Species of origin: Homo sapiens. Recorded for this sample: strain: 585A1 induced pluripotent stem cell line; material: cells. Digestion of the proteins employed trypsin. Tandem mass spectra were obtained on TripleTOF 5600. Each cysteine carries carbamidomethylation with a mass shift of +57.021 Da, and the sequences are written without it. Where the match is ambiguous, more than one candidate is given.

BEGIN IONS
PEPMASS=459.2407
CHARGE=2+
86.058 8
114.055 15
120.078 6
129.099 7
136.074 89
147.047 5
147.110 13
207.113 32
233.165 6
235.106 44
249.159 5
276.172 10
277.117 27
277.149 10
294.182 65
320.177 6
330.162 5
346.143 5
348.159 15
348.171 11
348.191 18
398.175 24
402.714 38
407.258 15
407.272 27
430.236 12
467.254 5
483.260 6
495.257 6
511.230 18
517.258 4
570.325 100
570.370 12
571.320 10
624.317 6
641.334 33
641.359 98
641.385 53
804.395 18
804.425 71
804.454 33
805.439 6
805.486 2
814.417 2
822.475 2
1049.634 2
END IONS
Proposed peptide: (ac)-AYAYLFK (confident)
PTMs: acetylation on the N-terminus
Calculated monoisotopic mass: 916.4695 Da
Matched intensity: 68%
Bonds covered: 6 of 6
Species: Homo sapiens
Precursor neutral mass: 916.467 Da
Order taken from the database: none
Assigned peaks: 147.110 y1; 294.182 y2; 407.272 y3; 570.325 y4; 641.359 y5; 804.425 y6; 402.714 y6++; 114.055 b1; 277.117 b2; 348.159 b3; 277.149 y2-NH3; 86.058 a1; 207.113 int(YA-CO); 235.106 int(YA); 348.191 int(AYL); 495.257 int(AYLF); 120.078 imm(F); 136.074 imm(Y)